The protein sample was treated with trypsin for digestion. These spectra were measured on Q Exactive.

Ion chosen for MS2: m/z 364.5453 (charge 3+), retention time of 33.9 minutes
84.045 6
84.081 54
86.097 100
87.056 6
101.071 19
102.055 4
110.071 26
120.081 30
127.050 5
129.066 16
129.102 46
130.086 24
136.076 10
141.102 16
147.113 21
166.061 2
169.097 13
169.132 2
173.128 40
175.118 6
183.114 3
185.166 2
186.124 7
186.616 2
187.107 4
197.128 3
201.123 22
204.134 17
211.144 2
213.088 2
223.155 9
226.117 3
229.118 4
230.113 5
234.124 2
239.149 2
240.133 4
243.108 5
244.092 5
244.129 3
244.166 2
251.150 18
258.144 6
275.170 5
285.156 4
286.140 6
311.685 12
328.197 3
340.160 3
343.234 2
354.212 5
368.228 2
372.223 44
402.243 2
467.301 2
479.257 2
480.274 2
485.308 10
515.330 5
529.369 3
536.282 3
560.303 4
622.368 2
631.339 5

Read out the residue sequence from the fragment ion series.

The precursor at m/z 364.5453 with charge 3+ has a neutral mass of 1090.614 Da.

In the y series, reading runs from the C-terminus and begins at water plus a proton (19.018):
y1 147.113: +128.095 = K
y2 204.134: +57.021 = G
y3 275.170: +71.036 = A
y4 372.223: +97.053 = P
y5 485.308: +113.085 = L/I
y6 622.368: +137.060 = H
Delta (MH+ - last y): 469.25 = unidentified residues

Start at 1.007 (a proton) and follow the b series from the N-terminus:
b? 129.066: +128.059 = a mass that would fit Q, or A + G
b? 244.092: +115.026 = D

From b 244.092, y 622.368 and the neutral mass: 226.17 = a gap consistent with L/I + L/I

Sequence with mass gaps: [gap 128.059]D[gap 226.17]HLPAGK. Each L may be isoleucine.

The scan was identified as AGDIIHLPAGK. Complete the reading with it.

AG weighs 128.059, for the gap of 128.059.
II weighs 226.168, for the gap of 226.17.
Total: 1090.613 Da calculated, 1090.614 Da from the precursor.

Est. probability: 99%
Marked peaks: imm K-NH3 (84.081), imm L/I (86.097), a2 (101.071), imm H (110.071), b2 (129.066), y1-H2O (129.102), y1-NH3 (130.086), internal PA-CO (141.102), y1 (147.113), internal PA (169.097), y2-H2O (186.124), y4++ (186.616), y2-NH3 (187.107), internal DI-CO (201.123), y2 (204.134), internal LP (211.144), internal IH-CO (223.155), internal PAG (226.117), internal DI (229.118), b3 (244.092), internal IH (251.150), y3-NH3 (258.144), y3 (275.170), internal GDI (286.140), y6++ (311.685), y4-H2O (354.212), y7++ (368.228), y4 (372.223), internal DIIH (479.257), y5 (485.308), y6 (622.368)